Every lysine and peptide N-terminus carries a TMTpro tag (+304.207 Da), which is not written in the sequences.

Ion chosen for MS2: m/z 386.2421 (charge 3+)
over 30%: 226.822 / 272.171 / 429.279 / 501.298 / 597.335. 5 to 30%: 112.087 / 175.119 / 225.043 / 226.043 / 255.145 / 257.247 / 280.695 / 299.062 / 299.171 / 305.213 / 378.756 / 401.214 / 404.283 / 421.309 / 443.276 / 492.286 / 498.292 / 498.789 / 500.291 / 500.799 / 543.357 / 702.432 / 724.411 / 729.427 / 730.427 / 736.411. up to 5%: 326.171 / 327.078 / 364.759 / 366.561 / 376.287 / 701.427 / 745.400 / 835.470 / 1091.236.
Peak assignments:
y1 +R 175.119
y2 +P 272.171
y3 +Q(+0.98) 401.214
y5 +PV 597.335
y5++ 299.171
b1 +V 404.283
b2++ +R 280.695
b4++ +PV 378.756
b5++ +Q(+0.98) 443.276
y2-NH3 255.145
y6-NH3 736.411
b2-NH3 543.357
a1 376.287
PVQ(+0.98) internal 326.171
immonium R-NH3 112.087
intact tag 305.213
Peptide: VRPVQ(+0.98)PR
Reliability: 0.99
Share of listed intensity explained: 51%; Observed mass: 1155.704 Da

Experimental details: The digesting enzyme was trypsin. Acquisition instrument: Orbitrap Fusion Lumos.